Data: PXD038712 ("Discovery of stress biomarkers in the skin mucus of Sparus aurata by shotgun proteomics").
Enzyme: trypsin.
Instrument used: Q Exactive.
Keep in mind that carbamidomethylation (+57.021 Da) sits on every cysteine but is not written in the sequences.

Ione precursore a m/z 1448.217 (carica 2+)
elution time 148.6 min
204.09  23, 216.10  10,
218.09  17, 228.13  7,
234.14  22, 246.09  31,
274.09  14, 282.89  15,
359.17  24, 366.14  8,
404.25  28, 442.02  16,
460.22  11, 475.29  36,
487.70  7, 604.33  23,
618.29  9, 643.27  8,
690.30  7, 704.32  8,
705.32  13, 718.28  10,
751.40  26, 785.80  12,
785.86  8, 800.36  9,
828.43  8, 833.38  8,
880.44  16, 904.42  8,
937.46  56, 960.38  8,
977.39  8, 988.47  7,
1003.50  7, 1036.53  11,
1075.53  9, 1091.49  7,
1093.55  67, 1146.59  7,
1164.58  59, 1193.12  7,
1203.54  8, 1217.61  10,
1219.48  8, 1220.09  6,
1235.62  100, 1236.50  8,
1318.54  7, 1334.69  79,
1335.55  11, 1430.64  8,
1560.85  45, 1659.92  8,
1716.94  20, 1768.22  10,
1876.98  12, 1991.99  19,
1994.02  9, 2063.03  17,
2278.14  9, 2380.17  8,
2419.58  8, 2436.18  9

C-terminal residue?
Lysine, written K.

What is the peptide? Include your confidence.
1) NMITGTSQADCGVLIVAAGVGEFEAGISK, secure, 99%

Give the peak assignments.
internal SQ 216.10, a2 218.09, internal AGV 228.13, y2 234.14, b2 246.09, b3 359.17, y4 404.25, b4 460.22, y5 475.29, y6 604.33, b6 618.29, b7 705.32, y7 751.40, b8 833.38, y8 880.44, b9 904.42, y9 937.46, y10 1036.53, y11-H2O 1075.53, y11 1093.55, y12 1164.58, y13-H2O 1217.61, y13 1235.62, b12 1236.50, b13-NH3 1318.54, y14 1334.69, b13 1335.55, b14-H2O 1430.64, y16 1560.85, y17 1659.92, y18 1716.94, y19 1876.98, y20 1991.99, y21 2063.03, y23 2278.14, y25 2436.18

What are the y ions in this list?
y2, y4, y5, y6, y7, y8, y9, y10, y11, y12, y13, y14, y16, y17, y18, y19, y20, y21, y23 and y25.

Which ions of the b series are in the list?
b2, b3, b4, b6, b7, b8, b9, b12 and b13.

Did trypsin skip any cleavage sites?
The peptide contains none.

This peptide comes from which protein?
Elongation factor 1-alpha (LOC115578801, A0A671YTV1), residues 101 to 129.